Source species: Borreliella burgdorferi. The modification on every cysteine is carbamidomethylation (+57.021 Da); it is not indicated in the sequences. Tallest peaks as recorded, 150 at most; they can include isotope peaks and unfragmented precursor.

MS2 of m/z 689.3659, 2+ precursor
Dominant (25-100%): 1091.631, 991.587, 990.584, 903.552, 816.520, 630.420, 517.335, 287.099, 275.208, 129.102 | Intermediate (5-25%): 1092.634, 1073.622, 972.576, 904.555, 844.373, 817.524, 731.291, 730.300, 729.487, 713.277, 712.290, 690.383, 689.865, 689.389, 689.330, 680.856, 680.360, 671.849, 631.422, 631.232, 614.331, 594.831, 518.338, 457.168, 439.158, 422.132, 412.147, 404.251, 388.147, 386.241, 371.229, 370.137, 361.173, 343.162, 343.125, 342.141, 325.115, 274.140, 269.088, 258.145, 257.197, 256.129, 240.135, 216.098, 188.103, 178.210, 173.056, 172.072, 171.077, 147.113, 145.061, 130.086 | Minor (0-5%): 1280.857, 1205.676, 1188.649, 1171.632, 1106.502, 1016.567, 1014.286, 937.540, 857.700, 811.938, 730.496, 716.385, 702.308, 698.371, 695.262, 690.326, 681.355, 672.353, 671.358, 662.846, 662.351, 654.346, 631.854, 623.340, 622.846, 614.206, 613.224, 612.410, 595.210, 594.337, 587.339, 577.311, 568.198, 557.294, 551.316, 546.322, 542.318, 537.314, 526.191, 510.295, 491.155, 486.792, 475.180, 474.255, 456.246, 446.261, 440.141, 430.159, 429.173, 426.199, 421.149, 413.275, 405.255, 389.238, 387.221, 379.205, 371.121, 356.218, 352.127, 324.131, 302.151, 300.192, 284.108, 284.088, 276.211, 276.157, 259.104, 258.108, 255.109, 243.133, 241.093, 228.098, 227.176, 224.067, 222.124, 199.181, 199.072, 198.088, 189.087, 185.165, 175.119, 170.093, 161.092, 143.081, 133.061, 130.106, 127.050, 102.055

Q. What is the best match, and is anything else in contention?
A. N[Deamidated]GNTSSSVILEKK - confident, 99%

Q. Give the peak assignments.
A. 147.11 [y1], 275.21 [y2], 404.25 [y3], 517.34 [y4], 630.42 [y5], 729.49 [y6], 816.52 [y7], 903.55 [y8], 990.58 [y9], 1091.63 [y10], 546.32 [y10(2+)], 1205.68 [y11], 631.85 [y12(2+)], 173.06 [b2], 287.10 [b3], 388.15 [b4], 475.18 [b5], 129.10 [y1-H2O], 130.09 [y1-NH3], 257.20 [y2-H2O], 386.24 [y3-H2O], 387.22 [y3-NH3], 612.41 [y5-H2O], 972.58 [y9-H2O], 486.79 [y9-H2O(2+)], 1073.62 [y10-H2O], 537.31 [y10-H2O(2+)], 1188.65 [y11-NH3], 594.34 [y11-H2O(2+)], 594.83 [y11-NH3(2+)], 622.85 [y12-H2O(2+)], 623.34 [y12-NH3(2+)], 269.09 [b3-H2O], 370.14 [b4-H2O], 371.12 [b4-NH3], 457.17 [b5-H2O], 631.23 [b7-H2O], 730.30 [b8-H2O], 731.29 [b8-NH3], 844.37 [b9-NH3], 145.06 [a2], 259.10 [a3], 680.36 [prec-H2O(2+)], 680.86 [prec-NH3(2+)], 161.09 [internal-TS-CO], 171.08 [internal-TS-H2O], 172.07 [internal-GN], 188.10 [internal-NT-CO], 189.09 [internal-TS], 198.09 [internal-NT-H2O], 199.18 [internal-IL-CO], 216.10 [internal-NT], 227.18 [internal-IL], 240.14 [internal-EK-H2O], 243.13 [internal-LE], 256.13 [internal-SSV-H2O], 258.15 [internal-EK], 274.14 [internal-SSV], 300.19 [internal-SVI], 356.22 [internal-ILE], 361.17 [internal-SSSV], 371.23 [internal-LEK], 413.28 [internal-SVIL], 102.06 [immonium E], 130.11 [y1-H2O M+1], 276.21 [y2 M+1], 405.26 [y3 M+1], 518.34 [y4 M+1], 631.42 [y5 M+1], 681.36 [prec-NH3(2+) M+1], 730.50 [y6 M+1], 817.52 [y7 M+1], 904.56 [y8 M+1], 991.59 [y9 M+1], 1092.63 [y10 M+1]

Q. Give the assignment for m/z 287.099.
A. m/z: 287.099 | Ion: b3 | Description: the first 3 residues (NGN), charge 1+

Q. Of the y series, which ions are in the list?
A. y1, y2, y3, y4, y5, y6, y7, y8, y9, y10, y11 and y12.